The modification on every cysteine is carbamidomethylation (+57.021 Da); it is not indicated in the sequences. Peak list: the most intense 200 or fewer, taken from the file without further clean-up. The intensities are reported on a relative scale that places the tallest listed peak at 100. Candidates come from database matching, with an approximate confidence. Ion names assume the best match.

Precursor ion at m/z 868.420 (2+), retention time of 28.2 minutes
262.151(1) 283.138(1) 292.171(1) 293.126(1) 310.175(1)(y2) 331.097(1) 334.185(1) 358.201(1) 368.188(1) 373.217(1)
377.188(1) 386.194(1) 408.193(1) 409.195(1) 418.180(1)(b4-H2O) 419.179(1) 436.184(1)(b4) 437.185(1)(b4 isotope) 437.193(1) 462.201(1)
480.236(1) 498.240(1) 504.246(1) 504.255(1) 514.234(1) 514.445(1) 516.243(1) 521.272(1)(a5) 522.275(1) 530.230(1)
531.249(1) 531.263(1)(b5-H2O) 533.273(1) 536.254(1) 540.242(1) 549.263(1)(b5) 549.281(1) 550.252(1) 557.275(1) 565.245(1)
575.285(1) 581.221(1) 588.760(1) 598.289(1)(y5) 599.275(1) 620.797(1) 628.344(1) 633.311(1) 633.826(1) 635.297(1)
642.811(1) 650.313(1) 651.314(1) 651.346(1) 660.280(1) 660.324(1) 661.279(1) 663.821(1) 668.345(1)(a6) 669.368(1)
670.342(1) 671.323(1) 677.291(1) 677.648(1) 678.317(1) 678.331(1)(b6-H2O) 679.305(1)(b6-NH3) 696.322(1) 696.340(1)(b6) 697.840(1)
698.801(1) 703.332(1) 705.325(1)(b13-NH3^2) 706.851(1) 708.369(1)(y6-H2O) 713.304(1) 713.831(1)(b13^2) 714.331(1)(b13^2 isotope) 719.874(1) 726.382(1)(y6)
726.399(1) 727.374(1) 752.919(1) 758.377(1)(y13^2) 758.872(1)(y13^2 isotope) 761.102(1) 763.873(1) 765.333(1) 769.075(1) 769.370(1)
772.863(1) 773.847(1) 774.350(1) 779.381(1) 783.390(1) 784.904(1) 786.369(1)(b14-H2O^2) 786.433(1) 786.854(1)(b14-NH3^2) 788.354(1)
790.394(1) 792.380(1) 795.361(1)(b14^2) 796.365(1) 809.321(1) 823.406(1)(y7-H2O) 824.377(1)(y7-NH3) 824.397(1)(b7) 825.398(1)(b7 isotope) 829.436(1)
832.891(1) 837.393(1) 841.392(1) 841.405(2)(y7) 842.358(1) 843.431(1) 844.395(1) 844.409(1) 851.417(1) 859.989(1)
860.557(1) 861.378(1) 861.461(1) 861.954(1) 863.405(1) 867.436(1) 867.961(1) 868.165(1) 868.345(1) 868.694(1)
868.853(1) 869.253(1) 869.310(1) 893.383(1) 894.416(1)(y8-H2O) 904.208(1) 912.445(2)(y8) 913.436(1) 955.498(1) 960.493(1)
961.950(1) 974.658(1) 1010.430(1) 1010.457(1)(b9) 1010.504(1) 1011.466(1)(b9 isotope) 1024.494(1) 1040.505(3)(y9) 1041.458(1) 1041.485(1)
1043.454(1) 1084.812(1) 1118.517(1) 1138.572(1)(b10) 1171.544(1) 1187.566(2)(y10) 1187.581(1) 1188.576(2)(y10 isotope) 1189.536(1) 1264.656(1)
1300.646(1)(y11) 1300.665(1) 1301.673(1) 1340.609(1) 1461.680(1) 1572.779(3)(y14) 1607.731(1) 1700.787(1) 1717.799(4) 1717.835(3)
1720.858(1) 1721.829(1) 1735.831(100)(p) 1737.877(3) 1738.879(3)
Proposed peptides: {"YGSQLFQADKSNSYK": "90%"}
PTMs: none | Chemical formula: C77H114N20O26 | Calculated monoisotopic mass: 1734.8213 Da | Matched intensity: 70% | Bonds covered: 11 of 14 | Observed mass: 1734.825 Da | Residues whose order the peaks leave open: S3-Q4, S11-S13

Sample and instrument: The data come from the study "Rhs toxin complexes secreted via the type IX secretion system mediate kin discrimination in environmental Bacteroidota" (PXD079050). The sample analysed here came from Chryseobacterium nematophagum. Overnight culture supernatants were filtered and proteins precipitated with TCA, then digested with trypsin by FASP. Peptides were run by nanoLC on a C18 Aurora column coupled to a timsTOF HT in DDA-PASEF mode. Experimental condition: material: culture supernatant (secreted proteins); genotype: wild type; time: overnight culture; extract: TCA precipitation. Digestion was done with trypsin. What were the spectra measured on? timsTOF HT.